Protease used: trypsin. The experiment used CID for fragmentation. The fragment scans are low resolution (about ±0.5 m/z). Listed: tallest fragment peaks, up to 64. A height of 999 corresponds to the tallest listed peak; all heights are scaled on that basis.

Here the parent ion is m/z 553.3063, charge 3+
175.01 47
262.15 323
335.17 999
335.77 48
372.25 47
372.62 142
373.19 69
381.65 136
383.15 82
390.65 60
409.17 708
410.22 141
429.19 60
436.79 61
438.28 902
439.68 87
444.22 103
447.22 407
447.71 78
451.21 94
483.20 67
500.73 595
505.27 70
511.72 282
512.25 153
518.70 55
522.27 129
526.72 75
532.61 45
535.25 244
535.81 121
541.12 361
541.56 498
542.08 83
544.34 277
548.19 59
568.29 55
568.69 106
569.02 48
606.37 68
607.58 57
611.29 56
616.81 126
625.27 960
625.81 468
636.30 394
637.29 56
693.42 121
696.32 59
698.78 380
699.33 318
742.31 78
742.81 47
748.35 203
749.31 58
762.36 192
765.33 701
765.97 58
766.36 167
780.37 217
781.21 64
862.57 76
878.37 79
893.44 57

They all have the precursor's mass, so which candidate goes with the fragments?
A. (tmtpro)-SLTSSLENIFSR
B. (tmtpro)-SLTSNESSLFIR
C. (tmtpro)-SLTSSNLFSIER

It's A: (tmtpro)-SLTSSLENIFSR. The matched b and y ions number 16 for A, 7 for B and 10 for C.

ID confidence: near certain, 99%
Explained peaks: {"y1": 175.01, "y2": 262.15, "y3": 409.17, "y4": 522.27, "y5": 636.30, "y6": 765.33, "y6^2": 383.15, "y7": 878.37, "y7^2": 439.68, "y8^2": 483.20, "y9^2": 526.72, "b3": 606.37, "b4": 693.42, "b5": 780.37, "b6": 893.44, "b6^2": 447.22, "b7^2": 511.72, "b9^2": 625.27, "b10^2": 698.78, "b11^2": 742.31, "y6-17": 748.35, "b5-18": 762.36, "b6-18^2": 438.28, "b9-18^2 or b9-17^2": 616.81, "y3 M+1": 410.22, "y5 M+1": 637.29, "y6-17 M+1": 749.31, "b5 M+1": 781.21}